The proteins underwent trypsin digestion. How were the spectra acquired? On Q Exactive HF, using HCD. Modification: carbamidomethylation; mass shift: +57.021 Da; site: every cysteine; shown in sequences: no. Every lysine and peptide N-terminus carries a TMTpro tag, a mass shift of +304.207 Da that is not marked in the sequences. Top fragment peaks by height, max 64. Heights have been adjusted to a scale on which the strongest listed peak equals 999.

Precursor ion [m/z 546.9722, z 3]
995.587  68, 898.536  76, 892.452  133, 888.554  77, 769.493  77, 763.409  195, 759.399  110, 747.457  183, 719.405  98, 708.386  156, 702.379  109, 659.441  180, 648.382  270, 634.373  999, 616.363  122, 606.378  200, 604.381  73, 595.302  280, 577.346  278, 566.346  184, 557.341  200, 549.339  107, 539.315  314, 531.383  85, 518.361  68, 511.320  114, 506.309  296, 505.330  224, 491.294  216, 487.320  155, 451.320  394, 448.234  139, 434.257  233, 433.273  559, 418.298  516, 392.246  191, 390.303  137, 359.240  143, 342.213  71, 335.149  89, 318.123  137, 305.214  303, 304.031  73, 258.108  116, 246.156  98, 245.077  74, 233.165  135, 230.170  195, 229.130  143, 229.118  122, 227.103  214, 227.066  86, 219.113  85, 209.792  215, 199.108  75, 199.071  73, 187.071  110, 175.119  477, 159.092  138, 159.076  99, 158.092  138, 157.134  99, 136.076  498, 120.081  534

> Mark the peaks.
175.119 y1 | 246.156 y2 | 359.240 y3 | 506.309 y4 | 577.346 y5 | 648.382 y6 | 763.409 y7 | 892.452 y8 | 418.298 b1 | 505.330 b2 | 634.373 b3 | 747.457 b4 | 158.092 y1-NH3 | 229.130 y2-NH3 | 342.213 y3-NH3 | 487.320 b2-H2O | 616.363 b3-H2O | 390.303 a1 | 606.378 a3 | 159.076 internal DA-CO | 187.071 internal DA | 219.113 internal AF | 227.066 internal ED-H2O | 245.077 internal ED | 258.108 internal DAA | 120.081 imm(F) | 305.214 tag ion

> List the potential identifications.
ISEIEDAAFLAR
Conf.: near certain, 99%